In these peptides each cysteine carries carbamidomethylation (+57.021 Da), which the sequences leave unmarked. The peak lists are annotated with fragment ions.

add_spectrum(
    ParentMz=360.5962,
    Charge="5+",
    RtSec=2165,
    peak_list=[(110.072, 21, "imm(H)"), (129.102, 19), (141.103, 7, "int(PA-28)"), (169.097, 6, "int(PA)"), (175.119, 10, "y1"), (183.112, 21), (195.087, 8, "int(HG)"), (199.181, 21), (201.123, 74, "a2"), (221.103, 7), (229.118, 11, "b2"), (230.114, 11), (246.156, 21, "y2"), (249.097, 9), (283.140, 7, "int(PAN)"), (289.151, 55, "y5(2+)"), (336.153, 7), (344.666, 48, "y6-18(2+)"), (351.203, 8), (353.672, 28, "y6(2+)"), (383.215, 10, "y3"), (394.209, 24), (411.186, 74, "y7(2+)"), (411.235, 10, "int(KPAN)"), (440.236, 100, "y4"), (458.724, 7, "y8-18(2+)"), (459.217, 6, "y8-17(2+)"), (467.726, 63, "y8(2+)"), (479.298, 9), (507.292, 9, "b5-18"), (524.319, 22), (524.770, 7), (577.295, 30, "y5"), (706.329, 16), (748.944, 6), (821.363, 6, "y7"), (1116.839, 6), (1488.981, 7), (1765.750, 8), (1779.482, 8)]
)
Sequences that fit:
1) DLKPANILLDEHGHAR: 99%
Modifications: none
Chemical formula: C78H127N25O24
Monoisotopic mass: 1797.9486 Da
Mass error: -2.2 ppm
Share of listed intensity explained: 74%
Cleavages seen: 9 of 15
Neutral mass: 1797.945 Da

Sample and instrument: The sample material stems from Homo sapiens. The digesting enzyme was trypsin. Ion dissociation was performed by HCD.